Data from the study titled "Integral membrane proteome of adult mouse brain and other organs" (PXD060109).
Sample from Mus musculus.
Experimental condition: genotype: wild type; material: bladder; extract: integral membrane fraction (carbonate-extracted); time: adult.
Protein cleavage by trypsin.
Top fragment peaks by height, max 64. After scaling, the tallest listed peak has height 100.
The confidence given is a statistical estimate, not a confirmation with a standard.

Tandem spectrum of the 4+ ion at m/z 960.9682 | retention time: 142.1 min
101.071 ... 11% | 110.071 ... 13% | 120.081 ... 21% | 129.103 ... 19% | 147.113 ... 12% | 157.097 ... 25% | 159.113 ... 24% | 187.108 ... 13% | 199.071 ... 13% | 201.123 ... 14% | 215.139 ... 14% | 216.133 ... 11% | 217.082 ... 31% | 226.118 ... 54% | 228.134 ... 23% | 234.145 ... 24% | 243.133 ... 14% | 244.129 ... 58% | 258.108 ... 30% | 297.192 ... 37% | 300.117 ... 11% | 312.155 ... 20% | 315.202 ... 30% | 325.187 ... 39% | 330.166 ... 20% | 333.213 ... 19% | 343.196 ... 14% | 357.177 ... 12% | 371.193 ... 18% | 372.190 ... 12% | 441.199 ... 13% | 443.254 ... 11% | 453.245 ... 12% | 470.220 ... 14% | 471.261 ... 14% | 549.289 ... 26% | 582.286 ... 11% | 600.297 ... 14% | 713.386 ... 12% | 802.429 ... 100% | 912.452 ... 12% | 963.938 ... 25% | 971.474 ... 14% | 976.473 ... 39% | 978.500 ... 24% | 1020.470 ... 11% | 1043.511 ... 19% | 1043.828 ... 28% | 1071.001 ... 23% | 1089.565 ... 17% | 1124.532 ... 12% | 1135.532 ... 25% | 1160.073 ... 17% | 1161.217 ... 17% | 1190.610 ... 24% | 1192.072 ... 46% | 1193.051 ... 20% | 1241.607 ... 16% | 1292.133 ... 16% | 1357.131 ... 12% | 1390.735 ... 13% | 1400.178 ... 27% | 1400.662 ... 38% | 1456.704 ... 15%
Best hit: VGSVQELSELSETVLETLHDAM[Oxidation]HETLC[Propionamide]PGVTDVSK [fair, 80%]; alternatively VGSVQELSELSETVLETLH[Oxidation]DAMHETLC[Propionamide]PGVTDVSK [speculative, 5%]; alternatively other [speculative, 15%]
Localization is not certain.
Species: Mus musculus
Neutral mass: 3839.844 Da
Annotation, taking the likeliest candidate: {"immonium Q": 101.071, "immonium H": 110.071, "a2": 129.103, "y1": 147.113, "b2": 157.097, "internal-SV-CO": 159.113, "internal-SV": 187.108, "internal-SE-H2O": 199.071, "internal-LS": 201.123, "internal-TL": 215.139, "a3": 216.133, "internal-SE": 217.082, "b3-H2O": 226.118, "internal-VQ": 228.134, "y2": 234.145, "internal-EL": 243.133, "b3": 244.129, "internal-QE": 258.108, "internal-ELS-H2O": 312.155, "y3-H2O": 315.202, "b4-H2O": 325.187, "internal-ELS": 330.166, "y3": 333.213, "b4": 343.196, "internal-VQE": 357.177, "internal-QEL": 371.193, "internal-GSVQ": 372.190, "internal-LSEL": 443.254, "b5-H2O": 453.245, "b5": 471.261, "y5": 549.289, "b6-H2O": 582.286, "b6": 600.297, "b7": 713.386, "y8": 802.429, "y17^2": 963.938, "y26^3": 971.474, "y9": 976.473, "y18^2": 1020.470, "y28^3": 1043.511, "y19^2": 1071.001, "y10": 1089.565, "y20^2": 1135.532, "y21-CH4SO^2": 1160.073, "y11": 1190.610, "y21^2": 1192.072, "y22^2": 1241.607, "y23^2": 1292.133, "y25^2": 1400.178, "y13": 1456.704}